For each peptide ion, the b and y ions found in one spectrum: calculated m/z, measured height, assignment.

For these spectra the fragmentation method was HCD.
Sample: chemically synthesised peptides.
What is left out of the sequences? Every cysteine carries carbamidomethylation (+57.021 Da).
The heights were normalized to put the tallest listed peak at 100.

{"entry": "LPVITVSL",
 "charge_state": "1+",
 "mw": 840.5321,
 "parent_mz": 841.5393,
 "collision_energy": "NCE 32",
 "peaks": [[211.144, 28, "b2"], [219.134, 6, "y2"], [310.213, 100, "b3"], [423.297, 26, "b4"], [524.344, 22, "b5"], [532.334, 3, "y5"], [623.413, 7, "b6"], [710.445, 5, "b7"], [728.455, 4, "y7"]]}

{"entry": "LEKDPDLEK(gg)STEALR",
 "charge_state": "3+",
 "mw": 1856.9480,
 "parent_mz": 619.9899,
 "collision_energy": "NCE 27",
 "peaks": [[175.119, 16, "y1"], [243.134, 26, "b2"], [288.203, 5, "y2"], [359.240, 11, "y3"], [459.754, 35, "y7 2+"], [486.256, 29, "b4"], [488.283, 14, "y4"], [524.275, 6, "y8 2+"], [580.817, 17, "y9 2+"], [583.309, 9, "b5"], [589.330, 35, "y5"], [591.804, 21, "b9 2+"], [635.320, 5, "b10 2+"], [676.362, 100, "y6"], [686.857, 69, "y11 2+"], [698.336, 26, "b6"], [744.370, 17, "y12 2+"], [808.418, 55, "y13 2+"], [811.420, 13, "b7"], [842.425, 5, "b14 2+"], [872.939, 21, "y14 2+"], [918.500, 25, "y7"], [940.462, 26, "b8"], [1047.543, 15, "y8"]]}

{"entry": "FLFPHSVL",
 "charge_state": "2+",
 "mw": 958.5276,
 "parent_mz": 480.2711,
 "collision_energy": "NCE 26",
 "peaks": [[132.102, 10, "y1"], [261.160, 70, "b2"], [350.195, 9, "y6 2+"], [365.190, 5, "b6 2+"], [455.261, 50, "y4"], [552.314, 45, "y5"], [642.340, 3, "b5"], [699.382, 100, "y6"], [729.372, 3, "b6"], [812.466, 14, "y7"], [828.440, 6, "b7"]]}

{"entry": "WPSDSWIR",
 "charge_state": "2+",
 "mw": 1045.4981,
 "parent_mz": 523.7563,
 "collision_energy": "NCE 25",
 "peaks": [[175.119, 22, "y1"], [284.139, 15, "b2"], [288.203, 23, "y2"], [371.171, 3, "b3"], [430.717, 79, "y7 2+"], [474.282, 15, "y3"], [486.198, 2, "b4"], [561.314, 15, "y4"], [676.341, 34, "y5"], [763.373, 51, "y6"], [860.426, 100, "y7"]]}

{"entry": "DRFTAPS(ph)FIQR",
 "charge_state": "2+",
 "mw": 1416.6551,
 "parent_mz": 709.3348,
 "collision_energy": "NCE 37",
 "peaks": [[175.119, 100, "y1"], [272.135, 41, "b2"], [303.178, 22, "y2"], [416.262, 5, "y3"], [419.204, 5, "b3"], [520.251, 13, "b4"], [591.289, 53, "b5"], [688.341, 6, "b6"]]}